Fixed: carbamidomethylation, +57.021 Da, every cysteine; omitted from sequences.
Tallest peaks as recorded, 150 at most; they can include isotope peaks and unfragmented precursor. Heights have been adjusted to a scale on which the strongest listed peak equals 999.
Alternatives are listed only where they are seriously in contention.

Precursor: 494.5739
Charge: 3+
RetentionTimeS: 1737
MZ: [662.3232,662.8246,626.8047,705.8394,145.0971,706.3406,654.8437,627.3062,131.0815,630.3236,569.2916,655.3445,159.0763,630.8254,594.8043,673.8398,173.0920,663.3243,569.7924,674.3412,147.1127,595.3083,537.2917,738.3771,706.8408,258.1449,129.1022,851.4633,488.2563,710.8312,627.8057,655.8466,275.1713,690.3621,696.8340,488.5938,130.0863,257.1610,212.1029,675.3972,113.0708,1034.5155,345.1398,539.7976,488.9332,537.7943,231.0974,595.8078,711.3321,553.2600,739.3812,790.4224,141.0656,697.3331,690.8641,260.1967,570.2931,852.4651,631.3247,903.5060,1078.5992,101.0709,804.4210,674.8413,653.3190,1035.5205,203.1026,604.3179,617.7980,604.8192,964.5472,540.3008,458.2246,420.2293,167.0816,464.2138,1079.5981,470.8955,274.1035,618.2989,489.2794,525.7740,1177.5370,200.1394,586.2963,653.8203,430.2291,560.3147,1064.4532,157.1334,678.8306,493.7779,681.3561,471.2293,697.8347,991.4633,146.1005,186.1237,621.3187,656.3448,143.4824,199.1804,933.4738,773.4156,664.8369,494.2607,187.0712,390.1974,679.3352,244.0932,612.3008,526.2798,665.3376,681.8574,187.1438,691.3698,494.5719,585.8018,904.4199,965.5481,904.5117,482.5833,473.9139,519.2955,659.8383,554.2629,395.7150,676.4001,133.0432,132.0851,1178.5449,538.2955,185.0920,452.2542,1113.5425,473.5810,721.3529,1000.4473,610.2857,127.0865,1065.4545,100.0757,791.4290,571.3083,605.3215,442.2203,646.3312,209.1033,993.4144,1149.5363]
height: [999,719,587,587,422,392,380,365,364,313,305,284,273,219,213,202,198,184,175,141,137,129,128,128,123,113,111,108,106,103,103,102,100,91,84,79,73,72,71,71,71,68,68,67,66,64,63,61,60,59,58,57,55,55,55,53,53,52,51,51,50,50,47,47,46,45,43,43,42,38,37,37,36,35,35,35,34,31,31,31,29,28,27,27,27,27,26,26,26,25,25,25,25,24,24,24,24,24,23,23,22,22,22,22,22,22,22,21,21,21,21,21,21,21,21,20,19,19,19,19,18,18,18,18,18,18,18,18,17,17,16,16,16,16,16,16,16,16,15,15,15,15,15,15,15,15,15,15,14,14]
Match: ASADSM[Oxidation]IDRVCIK (confidence 99%)
PTMs: oxidation on M6; Elemental formula: C59H104N18O22S2; Calculated mass: 1480.7014 Da; Mass error: -1.0 ppm; Neutral mass: 1480.700 Da; Order not shown by the fragments: none
Explained peaks:
y11²⁺: 662.3232
y11²⁺+i: 662.8246
y10²⁺: 626.8047
y12²⁺: 705.8394
y12²⁺+i: 706.3406
y10²⁺+i: 627.3062
a2: 131.0815
y11-CH4SO²⁺: 630.3236
y9²⁺: 569.2916
b2: 159.0763
y11-CH4SO²⁺+i: 630.8254
y10-CH4SO²⁺: 594.8043
y12-CH4SO²⁺: 673.8398
y11²⁺+2i: 663.3243
y9²⁺+i: 569.7924
y12-CH4SO²⁺+i: 674.3412
y1: 147.1127
y10-CH4SO²⁺+i: 595.3083
y9-CH4SO²⁺: 537.2917
y12²⁺+2i: 706.8408
y1-H2O: 129.1022
y10²⁺+2i: 627.8057
y12-H2O²⁺: 696.8340
y1-NH3: 130.0863
b3-H2O: 212.1029
y5: 675.3972
b4: 345.1398
y9-CH4SO²⁺+i: 537.7943
y10-CH4SO²⁺+2i: 595.8078
y6: 790.4224
b2-H2O: 141.0656
y12-H2O²⁺+i: 697.3331
y2: 260.1967
y9²⁺+2i: 570.2931
y11-CH4SO²⁺+2i: 631.3247
y7: 903.5060
y12-CH4SO²⁺+2i: 674.8413
y11-H2O²⁺: 653.3190
y10-H2O²⁺: 617.7980
y3: 420.2293
y12³⁺: 470.8955
int(SAD): 274.1035
y10-H2O²⁺+i: 618.2989
y8²⁺: 525.7740
y11-H2O²⁺+i: 653.8203
y8-CH4SO²⁺: 493.7779
y12³⁺+i: 471.2293
y12-H2O²⁺+2i: 697.8347
int(AD): 187.0712
y8²⁺+i: 526.2798
parent³⁺: 494.5719
y7+i: 904.5117
y4: 519.2955
y6²⁺: 395.7150
y5+i: 676.4001
Imm-C(cam): 133.0432
a2+i: 132.0851
y9-CH4SO²⁺+2i: 538.2955
y7²⁺: 452.2542
y6+i: 791.4290

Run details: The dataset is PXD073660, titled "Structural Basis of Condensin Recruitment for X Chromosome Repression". The sample analysed here came from Caenorhabditis elegans. Recorded for this sample: treatment: BS3 cross-linking; dose: 0.5 mM BS3; extract: in-gel trypsin digest of cross-linked bands. Proteins were proteolysed with trypsin. Run on Orbitrap Ascend.